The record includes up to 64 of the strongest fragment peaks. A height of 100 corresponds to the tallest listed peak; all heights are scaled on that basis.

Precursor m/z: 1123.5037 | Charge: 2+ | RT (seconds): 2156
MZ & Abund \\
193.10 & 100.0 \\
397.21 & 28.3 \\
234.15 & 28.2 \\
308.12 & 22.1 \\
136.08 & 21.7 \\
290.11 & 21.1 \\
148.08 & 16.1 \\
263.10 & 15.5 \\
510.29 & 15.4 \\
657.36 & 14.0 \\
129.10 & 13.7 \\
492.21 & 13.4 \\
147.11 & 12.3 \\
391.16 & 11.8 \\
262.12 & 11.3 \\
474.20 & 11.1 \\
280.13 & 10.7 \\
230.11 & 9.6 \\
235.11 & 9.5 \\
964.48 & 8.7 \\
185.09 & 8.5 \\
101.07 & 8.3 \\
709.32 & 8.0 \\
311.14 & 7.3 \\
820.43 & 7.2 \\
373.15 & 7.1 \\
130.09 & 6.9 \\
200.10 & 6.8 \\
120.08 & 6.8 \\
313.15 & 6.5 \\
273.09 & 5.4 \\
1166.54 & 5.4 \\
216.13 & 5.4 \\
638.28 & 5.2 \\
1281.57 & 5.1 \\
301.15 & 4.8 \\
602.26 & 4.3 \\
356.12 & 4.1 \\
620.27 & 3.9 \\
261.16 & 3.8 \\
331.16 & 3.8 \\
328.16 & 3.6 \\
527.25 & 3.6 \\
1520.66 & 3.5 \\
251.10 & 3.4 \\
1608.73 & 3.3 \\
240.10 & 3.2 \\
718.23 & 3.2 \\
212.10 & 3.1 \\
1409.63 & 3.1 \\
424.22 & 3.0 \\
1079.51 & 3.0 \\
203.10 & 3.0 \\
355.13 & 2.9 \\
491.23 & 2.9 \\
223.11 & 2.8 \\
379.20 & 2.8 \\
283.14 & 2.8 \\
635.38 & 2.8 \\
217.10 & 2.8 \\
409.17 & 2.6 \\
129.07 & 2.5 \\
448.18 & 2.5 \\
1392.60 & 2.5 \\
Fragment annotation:
- imm. Q, 101.07
- imm. F, 120.08
- y1-18, 129.10
- y1-17, 130.09
- imm. Y, 136.08
- y1, 147.11
- int. TT-18, 185.09
- a1, 193.10
- int. QA, 200.10
- int. TT, 203.10
- int. TQ-18, 212.10
- y2-18, 216.13
- int. SY-28, 223.11
- int. TQ, 230.11
- y2, 234.15
- int. SY, 251.10
- int. FL, 261.16
- a2, 280.13
- int. YF-28, 283.14
- b2-18, 290.11
- int. TQA, 301.15
- b2, 308.12
- int. YF, 311.14
- int. TTQ-18, 313.15
- int. QAQ, 328.16
- int. TTQ, 331.16
- y3-18, 379.20
- b3-18, 391.16
- y3, 397.21
- b3, 409.17
- int. YFL, 424.22
- b4-18, 492.21
- y4, 510.29
- b5-18, 620.27
- b5, 638.28
- y5, 657.36
- b6, 709.32
- y6, 820.43
- y8, 964.48
- y9, 1079.51
- y10, 1166.54
- y11, 1281.57
- y12-17, 1392.60
- y12, 1409.63
- y13-17, 1520.66
- y14, 1608.73
Top hit: (+57.02)-YSTTQAQQDSDGSYFLYSK
Probability: 65%
Alternatives: another sequence or form [35%]

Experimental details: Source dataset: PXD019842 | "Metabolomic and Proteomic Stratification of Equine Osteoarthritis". Source species: Equus caballus. Recorded for this sample: material: synovial fluid; extract: native (no depletion). Cleaved with trypsin. Data acquired on Q Exactive.